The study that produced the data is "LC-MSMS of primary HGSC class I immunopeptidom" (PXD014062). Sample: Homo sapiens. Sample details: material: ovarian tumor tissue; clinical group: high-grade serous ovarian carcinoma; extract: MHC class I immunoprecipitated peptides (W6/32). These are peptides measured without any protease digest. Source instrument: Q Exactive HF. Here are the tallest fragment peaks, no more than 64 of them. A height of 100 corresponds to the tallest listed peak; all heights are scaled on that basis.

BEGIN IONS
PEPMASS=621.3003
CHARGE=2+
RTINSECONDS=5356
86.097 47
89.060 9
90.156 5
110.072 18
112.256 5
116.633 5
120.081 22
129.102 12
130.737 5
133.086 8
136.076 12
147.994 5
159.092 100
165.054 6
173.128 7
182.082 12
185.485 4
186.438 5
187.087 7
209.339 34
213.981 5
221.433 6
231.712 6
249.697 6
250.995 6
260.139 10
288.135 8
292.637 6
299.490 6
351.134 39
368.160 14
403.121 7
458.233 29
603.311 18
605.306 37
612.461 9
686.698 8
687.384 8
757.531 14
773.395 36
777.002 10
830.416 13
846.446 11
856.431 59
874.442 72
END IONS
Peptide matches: {"SRVDFPATWY": "high, 99%"}
Modifications: none; Chemical formula: C59H80N14O16; Calculated monoisotopic mass: 1240.5877 Da; Error: -1.3 ppm; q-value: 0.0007; Precursor neutral mass: 1240.586 Da; Residues the ladder does not order: S1-D4, P6-A7
Assigned peaks:
m/z 182.08: y1
m/z 368.16: y2
m/z 458.23: b4
m/z 605.31: b5
m/z 773.40: b7
m/z 874.44: b8
m/z 856.43: b8-H2O
m/z 846.45: a8
m/z 260.14: int TW-CO
m/z 288.14: int TW
m/z 120.08: imm(F)
m/z 136.08: imm(Y)
m/z 159.09: imm(W)